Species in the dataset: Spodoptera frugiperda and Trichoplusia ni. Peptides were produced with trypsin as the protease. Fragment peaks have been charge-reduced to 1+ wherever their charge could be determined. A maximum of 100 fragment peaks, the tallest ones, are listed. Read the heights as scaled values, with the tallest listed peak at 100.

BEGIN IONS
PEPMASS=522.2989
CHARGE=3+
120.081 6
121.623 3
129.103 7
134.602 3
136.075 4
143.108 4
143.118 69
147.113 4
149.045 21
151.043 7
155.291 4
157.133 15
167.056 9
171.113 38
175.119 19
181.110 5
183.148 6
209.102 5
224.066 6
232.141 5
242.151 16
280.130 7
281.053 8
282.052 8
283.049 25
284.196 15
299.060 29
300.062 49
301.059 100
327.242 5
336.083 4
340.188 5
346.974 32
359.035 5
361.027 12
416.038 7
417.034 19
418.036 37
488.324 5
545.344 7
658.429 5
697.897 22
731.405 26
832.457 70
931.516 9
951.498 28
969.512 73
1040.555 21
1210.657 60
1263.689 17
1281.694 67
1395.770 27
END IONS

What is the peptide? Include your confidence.
GILAGLAHTNETLVR
Est. probability: 99%

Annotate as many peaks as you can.
175.119: y1+ +R
488.324: y4+ +TLV
731.405: y6+ +NE
832.457: y7+ +T
969.512: y8+ +H
1040.555: y9+ +A
1210.657: y11+ +GL
1281.694: y12+ +A
697.897: y13++ +L
171.113: b2+ +GI
284.196: b3+ +L
951.498: y8-H2O+
1263.689: y12-H2O+
931.516: b10-NH3+
143.118: a2+
181.110: int. AH-CO
209.102: int. AH
242.151: int. LAG

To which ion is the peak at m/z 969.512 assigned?
The signal at m/z 969.512 corresponds to y8+, namely the last 8 residues (HTNETLVR), charge 1+.

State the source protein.
Protein wech (LOC118265765, A0A2H1WNN9, Spodoptera frugiperda), residues 314 to 328 (shared; other genes: 1).

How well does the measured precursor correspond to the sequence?
Error in ppm: +1.0 (calculated m/z 522.2984).

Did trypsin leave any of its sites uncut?
Count: 0.